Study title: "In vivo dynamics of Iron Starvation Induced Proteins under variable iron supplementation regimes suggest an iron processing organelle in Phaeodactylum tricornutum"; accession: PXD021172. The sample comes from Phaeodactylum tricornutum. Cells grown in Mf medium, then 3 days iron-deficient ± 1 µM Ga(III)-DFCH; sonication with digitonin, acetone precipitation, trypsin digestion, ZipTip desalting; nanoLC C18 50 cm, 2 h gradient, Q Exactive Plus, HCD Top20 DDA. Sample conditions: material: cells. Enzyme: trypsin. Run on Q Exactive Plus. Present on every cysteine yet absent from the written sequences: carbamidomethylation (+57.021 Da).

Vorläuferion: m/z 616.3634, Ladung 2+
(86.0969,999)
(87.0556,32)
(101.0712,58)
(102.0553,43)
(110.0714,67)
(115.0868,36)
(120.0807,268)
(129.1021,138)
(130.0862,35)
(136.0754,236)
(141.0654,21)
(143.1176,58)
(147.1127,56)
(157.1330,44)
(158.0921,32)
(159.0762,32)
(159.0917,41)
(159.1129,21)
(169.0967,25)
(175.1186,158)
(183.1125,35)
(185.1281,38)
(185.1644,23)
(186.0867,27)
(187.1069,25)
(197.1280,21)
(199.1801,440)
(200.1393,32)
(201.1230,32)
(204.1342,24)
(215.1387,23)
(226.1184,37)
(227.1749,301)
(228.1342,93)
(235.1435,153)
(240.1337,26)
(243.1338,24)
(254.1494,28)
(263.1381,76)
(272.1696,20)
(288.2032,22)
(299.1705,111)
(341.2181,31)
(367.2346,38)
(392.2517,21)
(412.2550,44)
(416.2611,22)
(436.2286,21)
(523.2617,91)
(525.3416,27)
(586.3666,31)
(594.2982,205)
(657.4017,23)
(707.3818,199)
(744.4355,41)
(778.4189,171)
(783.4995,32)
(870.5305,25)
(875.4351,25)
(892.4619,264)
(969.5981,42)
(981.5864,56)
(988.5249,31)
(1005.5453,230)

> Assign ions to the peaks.
y_1	175.1186
y_3	436.2286
y_4	523.2617
y_5	594.2982
y_6	707.3818
y_7	778.4189
y_8	892.4619
y_9	1005.5453
b_2	227.1749
b_5	525.3416
y_1-17	158.0921
y_8-17	875.4351
y_9-17	988.5249
a_2	199.1801
int. AS-18	141.0654
int. AL-28	157.1330
int. AS	159.0762
int. AL	185.1281
int. NA	186.0867
int. IN-28	200.1393
int. IN	228.1342
int. INA	299.1705
int. IIN	341.2181
int. IINA	412.2550
L/I immonium	86.0969
N immonium	87.0556
F immonium	120.0807

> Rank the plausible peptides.
LIINALASNFR (near certain)

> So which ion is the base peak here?
m/z 86.0969, ion L/I immonium, the immonium ion of leucine or isoleucine.

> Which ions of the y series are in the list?
y1, y3, y4, y5, y6, y7, y8 and y9.

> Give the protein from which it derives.
Methyltransferase type 11 domain-containing protein (PTTT1_LOCUS38853, A0A8J9T298), residues 6 to 16.

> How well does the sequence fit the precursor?
Referenced to the computed m/z of 616.3615, the error is +3.1 ppm.